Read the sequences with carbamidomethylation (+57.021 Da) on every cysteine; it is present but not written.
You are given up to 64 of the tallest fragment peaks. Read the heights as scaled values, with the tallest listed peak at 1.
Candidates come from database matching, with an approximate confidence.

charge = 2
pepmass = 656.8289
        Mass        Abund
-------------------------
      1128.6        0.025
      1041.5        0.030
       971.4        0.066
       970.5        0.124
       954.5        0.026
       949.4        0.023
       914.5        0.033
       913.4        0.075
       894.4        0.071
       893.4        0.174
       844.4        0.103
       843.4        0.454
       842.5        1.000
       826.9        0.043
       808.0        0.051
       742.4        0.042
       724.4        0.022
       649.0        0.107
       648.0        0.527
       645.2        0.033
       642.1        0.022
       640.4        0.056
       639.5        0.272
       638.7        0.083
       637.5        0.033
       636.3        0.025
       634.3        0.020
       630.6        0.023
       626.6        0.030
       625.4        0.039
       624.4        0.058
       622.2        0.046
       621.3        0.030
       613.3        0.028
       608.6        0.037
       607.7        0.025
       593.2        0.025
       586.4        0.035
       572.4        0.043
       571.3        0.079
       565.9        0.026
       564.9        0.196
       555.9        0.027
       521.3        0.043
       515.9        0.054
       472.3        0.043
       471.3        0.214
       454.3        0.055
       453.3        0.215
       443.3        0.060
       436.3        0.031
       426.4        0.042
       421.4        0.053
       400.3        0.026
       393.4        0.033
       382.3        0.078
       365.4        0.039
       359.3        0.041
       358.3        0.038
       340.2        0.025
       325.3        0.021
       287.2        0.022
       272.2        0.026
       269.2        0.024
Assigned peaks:
y3 +SPR 359.3
y5 +PD 571.3
y8 +PSS 842.5
y9 +A 913.4
y10 +G 970.5
y12 +SA 1128.6
y12++ 564.9
b5 400.3
b6 +A 471.3
b9 +PSS 742.4
b11 +PD 954.5
b5-H2O 382.3
b6-H2O 453.3
b9-H2O 724.4
a6 443.3
precursor-H2O++ 648.0
b6-H2O isotope 454.3
b6 isotope 472.3
y8 isotope 843.4
y9 isotope 914.5
y10 isotope 971.4
Ranking:
1) IASAGAPSSPDSPR	confident
Modifications: none | Elemental formula: C54H89N17O21 | Error: +1.0 ppm | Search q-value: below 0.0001 | From protein: SH2 domain-containing protein (A0A8W8NCX0) | Residues: 298-311 | Taxon: Magallana gigas | Precursor neutral mass: 1311.643 Da | Order taken from the database: I1-A2, S3-A4, P7-S9, P10-D11, S12-R14

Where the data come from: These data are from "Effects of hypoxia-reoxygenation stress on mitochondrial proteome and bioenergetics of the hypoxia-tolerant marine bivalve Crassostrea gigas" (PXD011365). The sample was sourced from Magallana gigas. The sample: material: gill mitochondria; extract: phosphoprotein-enriched mitochondrial proteins. Cleaved with trypsin. The fragment scans are low resolution (about ±0.5 m/z).